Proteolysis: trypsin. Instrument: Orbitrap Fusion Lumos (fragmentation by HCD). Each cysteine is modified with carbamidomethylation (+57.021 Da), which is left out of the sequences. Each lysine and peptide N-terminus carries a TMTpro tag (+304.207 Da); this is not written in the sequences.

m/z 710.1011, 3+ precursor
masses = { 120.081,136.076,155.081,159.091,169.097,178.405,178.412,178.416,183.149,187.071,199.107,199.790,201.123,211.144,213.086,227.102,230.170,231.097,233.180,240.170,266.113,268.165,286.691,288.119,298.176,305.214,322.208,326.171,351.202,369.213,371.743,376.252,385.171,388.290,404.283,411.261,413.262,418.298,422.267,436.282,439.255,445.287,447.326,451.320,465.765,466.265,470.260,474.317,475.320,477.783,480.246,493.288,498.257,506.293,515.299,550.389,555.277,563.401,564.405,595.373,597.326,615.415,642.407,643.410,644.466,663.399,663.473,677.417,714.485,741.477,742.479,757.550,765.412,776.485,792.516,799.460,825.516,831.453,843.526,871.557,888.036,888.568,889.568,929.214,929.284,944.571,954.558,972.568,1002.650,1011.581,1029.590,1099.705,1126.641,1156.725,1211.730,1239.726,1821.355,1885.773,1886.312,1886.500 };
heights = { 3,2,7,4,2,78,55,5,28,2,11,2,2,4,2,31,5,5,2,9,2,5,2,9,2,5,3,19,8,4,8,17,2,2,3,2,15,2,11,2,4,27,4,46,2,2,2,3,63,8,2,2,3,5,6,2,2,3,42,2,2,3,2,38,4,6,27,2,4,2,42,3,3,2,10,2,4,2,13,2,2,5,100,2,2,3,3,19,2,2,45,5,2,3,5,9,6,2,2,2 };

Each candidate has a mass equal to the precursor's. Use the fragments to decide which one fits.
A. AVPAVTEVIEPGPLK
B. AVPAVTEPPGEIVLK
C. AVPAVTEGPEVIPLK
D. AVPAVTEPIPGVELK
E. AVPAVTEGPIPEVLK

AVPAVTEGPIPEVLK, listed as E.

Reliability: very strong
Peaks accounted for:
155.081	internal-GP
169.097	internal-PA
183.149	internal-PI-CO
187.071	internal-EG
199.107	internal-PE-CO
201.123	internal-VT
211.144	internal-PI
213.086	internal-TE-H2O
227.102	internal-PE
231.097	internal-TE
268.165	internal-VPA
288.119	internal-TEG
305.214	whole tag
326.171	internal-PEV
369.213	internal-PAVT
376.252	b1
385.171	internal-TEGP
436.282	y5-H2O++
439.255	internal-IPEV
445.287	y5++
447.326	a2
451.320	y1
475.320	b2
498.257	internal-PAVTE
555.277	internal-PAVTEG
564.405	y2
615.415	a4
643.410	b4
663.473	y3
714.485	a5
742.479	b5
792.516	y4
825.516	b6-H2O
843.526	b6
871.557	y5-H2O
889.568	y5
944.571	a7
954.558	b7-H2O
972.568	b7
1002.650	y6
1011.581	b8-H2O
1029.590	b8
1099.705	y7
1126.641	b9
1156.725	y8
1211.730	a10
1239.726	b10